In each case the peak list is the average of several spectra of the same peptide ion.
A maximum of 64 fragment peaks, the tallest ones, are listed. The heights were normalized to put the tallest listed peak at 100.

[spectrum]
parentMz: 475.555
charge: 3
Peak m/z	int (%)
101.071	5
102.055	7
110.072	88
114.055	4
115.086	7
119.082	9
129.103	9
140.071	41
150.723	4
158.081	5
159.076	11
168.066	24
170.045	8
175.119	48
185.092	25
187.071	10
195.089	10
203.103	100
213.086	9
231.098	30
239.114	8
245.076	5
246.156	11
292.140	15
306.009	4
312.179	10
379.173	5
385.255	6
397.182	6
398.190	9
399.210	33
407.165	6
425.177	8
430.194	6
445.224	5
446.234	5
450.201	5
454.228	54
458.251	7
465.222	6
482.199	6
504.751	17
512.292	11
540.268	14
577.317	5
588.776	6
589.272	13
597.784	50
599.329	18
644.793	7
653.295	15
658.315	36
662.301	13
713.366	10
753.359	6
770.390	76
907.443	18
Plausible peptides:
* TQ(deam)DATHGNSLSHR 99%
Modifications: deamidation on Q2
Elemental formula: C56H89N21O23
Bond coverage: 12 of 12
Protein match: Large ribosomal subunit protein uL3 (rplC, P60438)
Protein positions: 129-141
Organism: Escherichia coli
Residues the ladder does not order: none
Assignments: 175.119 -> y1 | 312.179 -> y2 | 399.210 -> y3 | 512.292 -> y4 | 599.329 -> y5 | 713.366 -> y6 | 770.390 -> y7 | 907.443 -> y8 | 454.228 -> y8++ | 504.751 -> y9++ | 540.268 -> y10++ | 597.784 -> y11++ | 662.301 -> y12++ | 231.098 -> b2 | 753.359 -> y7-NH3 | 445.224 -> y8-H2O++ | 588.776 -> y11-H2O++ | 589.272 -> y11-NH3++ | 653.295 -> y12-H2O++ | 213.086 -> b2-H2O | 203.103 -> a2 | 159.076 -> internal-DA-CO | 187.071 -> internal-DA | 195.089 -> internal-HG | 239.114 -> internal-TH | 245.076 -> internal-Q(deam)D | 425.177 -> internal-DATH | 110.072 -> Imm-H

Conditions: The sample material stems from Escherichia coli. The method of fragmentation was HCD.